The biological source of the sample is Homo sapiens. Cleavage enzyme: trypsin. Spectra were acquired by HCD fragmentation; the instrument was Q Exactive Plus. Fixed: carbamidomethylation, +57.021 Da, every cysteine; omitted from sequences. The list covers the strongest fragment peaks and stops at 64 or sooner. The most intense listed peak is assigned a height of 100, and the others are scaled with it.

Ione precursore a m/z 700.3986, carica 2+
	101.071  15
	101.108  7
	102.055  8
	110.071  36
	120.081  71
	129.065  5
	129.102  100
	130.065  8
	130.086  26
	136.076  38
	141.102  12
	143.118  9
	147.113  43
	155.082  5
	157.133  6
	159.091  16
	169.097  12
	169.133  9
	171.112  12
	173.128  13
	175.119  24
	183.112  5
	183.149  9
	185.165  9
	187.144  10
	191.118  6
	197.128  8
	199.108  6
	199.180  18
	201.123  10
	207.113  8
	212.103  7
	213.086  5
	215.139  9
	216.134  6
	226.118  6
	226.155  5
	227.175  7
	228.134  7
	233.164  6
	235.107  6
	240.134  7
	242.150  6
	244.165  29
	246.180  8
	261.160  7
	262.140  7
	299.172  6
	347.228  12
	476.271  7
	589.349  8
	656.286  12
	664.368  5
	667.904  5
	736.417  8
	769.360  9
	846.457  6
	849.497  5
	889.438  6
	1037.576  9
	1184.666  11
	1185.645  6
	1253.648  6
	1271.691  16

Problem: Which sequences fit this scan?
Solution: KSFSTLFLETVK - 99%

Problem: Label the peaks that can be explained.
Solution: 129.102 is y1-H2O; 120.081 is imm. F; 147.113 is y1; 130.086 is y1-NH3; 1271.691 is y11; 347.228 is y3; 1184.666 is y10; 1037.576 is y9; 736.417 is y6; 589.349 is y5; 102.055 is imm. E; 246.180 is y2; 476.271 is y4; 101.108 is a1; 199.108 is b2-NH3; 216.134 is b2; 849.497 is y7; 664.368 is b6

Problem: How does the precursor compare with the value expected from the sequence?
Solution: Theory gives m/z 700.3952; the error is then +4.8 ppm.

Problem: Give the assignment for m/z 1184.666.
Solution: The peak at m/z 1184.666 comes from y10, that is, the last 10 residues (FSTLFLETVK), charge 1+.

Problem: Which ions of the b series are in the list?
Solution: b2 and b6.

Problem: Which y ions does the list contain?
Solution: y1, y2, y3, y4, y5, y6, y7, y9, y10 and y11.